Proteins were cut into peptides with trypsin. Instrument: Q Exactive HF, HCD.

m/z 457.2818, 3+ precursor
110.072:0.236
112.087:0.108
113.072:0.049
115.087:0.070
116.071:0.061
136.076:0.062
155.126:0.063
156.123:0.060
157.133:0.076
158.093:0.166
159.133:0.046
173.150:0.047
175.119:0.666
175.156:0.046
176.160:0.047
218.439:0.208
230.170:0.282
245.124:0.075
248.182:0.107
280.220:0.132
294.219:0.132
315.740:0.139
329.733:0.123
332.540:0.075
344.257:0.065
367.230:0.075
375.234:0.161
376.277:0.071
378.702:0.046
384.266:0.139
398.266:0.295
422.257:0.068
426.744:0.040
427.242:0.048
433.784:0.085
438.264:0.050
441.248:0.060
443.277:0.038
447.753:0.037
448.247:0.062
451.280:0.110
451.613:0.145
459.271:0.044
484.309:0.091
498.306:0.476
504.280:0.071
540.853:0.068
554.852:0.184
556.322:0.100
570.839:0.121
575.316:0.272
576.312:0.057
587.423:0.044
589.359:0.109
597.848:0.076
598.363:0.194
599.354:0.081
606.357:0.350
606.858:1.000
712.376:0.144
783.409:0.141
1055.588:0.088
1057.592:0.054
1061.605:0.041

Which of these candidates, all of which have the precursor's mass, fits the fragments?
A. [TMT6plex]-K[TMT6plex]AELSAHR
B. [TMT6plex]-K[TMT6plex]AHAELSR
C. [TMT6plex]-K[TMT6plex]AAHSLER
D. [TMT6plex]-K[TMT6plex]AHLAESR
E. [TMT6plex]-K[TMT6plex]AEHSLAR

Choice B ([TMT6plex]-K[TMT6plex]AHAELSR). Matching the b and y ions to the spectrum gives 7 for A, 14 for B, 9 for C, 10 for D and 7 for E.

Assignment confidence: 0.99
Assignments:
y1 +R: 175.12
y3 +LS: 375.23
y4 +E: 504.28
y5 +A: 575.32
y6 +H: 712.38
y7 +A: 783.41
b1 +[TMT6plex]-K[TMT6plex]: 587.42
b1++: 294.22
b2++ +A: 329.73
b3++ +H: 398.27
b4++ +A: 433.78
b5++ +E: 498.31
b6++ +L: 554.85
b7++ +S: 598.36
y1-NH3: 158.09
y2-NH3: 245.12
b7-H2O++: 589.36
p-H2O+++: 451.28
p-NH3+++: 451.61
immonium H: 110.07
immonium R-NH3: 112.09
intact tag: 230.17